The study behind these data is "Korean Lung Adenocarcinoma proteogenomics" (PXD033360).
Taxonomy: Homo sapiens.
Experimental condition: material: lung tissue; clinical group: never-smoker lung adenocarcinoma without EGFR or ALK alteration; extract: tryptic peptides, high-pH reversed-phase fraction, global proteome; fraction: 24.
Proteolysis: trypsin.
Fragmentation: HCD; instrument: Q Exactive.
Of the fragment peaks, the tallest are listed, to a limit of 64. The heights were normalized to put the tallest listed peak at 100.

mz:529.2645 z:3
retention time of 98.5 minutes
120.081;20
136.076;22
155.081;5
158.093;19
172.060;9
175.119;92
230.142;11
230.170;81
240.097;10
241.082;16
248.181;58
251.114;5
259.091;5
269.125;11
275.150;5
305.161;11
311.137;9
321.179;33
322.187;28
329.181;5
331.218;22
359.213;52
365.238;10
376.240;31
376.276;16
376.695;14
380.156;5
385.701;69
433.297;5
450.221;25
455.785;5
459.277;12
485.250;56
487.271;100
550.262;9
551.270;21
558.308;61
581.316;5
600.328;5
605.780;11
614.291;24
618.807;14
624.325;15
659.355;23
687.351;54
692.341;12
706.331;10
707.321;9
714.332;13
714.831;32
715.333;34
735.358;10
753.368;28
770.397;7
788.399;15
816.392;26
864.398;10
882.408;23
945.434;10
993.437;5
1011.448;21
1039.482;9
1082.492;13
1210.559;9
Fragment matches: 175.119: y1 +R, 322.187: y2 +F, 485.250: y3 +Y, 321.179: y4²⁺ +R, 770.397: y5 +E, 385.701: y5²⁺, 450.221: y6²⁺ +E, 550.262: y8²⁺ +AE, 614.291: y9²⁺ +Q, 359.213: b1 +(+229.16)-E, 487.271: b2 +Q, 558.308: b3 +A, 687.351: b4 +E, 816.392: b5 +E, 945.434: b6 +E, 551.270: b7²⁺ +R, 706.331: b9²⁺ +YF, 158.093: y1-NH3, 305.161: y2-NH3, 624.325: y4-NH3, 753.368: y5-NH3, 376.695: y5-H2O²⁺, 882.408: y6-NH3, 1011.448: y7-NH3, 1082.492: y8-NH3, 1210.559: y9-NH3, 605.780: y9-NH3²⁺, 331.218: a1, 459.277: a2, 659.355: a4, 788.399: a5, 241.082: EE-H2O internal, 259.091: EE internal, 311.137: YF internal, 120.081: imm. F, 136.076: imm. Y, 230.170: cleaved tag
Best candidate: (+229.16)-EQAEEERYFR (very strong, 99%)
PTMs: a TMT 6/10/11-plex tag on the N-terminus; Formula: C66[13C]4H105N18[15N]O23; Theoretical neutral mass: 1584.7735 Da; Precursor error: -1.2 ppm; Backbone bonds with an ion: 9 of 9; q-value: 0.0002; Organism: Homo sapiens; Measured neutral mass: 1584.772 Da; Order not shown by the fragments: none